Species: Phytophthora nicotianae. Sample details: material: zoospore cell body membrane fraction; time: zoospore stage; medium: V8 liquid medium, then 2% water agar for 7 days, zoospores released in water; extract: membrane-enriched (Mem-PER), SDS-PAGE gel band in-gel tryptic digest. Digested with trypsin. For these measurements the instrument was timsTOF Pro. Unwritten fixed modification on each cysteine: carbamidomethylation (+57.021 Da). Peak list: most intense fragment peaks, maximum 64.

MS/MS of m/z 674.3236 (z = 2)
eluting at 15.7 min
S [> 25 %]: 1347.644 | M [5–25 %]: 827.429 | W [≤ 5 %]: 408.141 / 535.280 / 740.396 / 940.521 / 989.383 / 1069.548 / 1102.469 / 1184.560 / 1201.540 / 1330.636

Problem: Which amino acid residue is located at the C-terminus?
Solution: K, lysine.

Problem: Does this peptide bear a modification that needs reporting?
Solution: No reportable modification.

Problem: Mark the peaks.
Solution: {"740.396": "y6", "827.429": "y7 +S", "940.521": "y8 +L", "1069.548": "y9 +E", "535.280": "y9++", "408.141": "b3 +YDE", "989.383": "b8", "1102.469": "b9 +L", "1201.540": "b10 +V", "1347.644": "prec"}

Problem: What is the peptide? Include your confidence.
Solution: YDELSHDELVK
How sure: 0.99

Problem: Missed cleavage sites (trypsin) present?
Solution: No site was missed.

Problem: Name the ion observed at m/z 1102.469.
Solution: m/z 1102.469 is assigned as b9, that is, the first 9 residues (YDELSHDEL), charge 1+.

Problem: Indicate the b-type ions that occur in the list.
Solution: b3, b8, b9 and b10.

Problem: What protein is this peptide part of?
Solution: Carbamoyl phosphate synthase arginine-specific large chain (L914_13927, W2MWI7), residues 829 to 839; the same sequence is also encoded elsewhere (other genes: 3).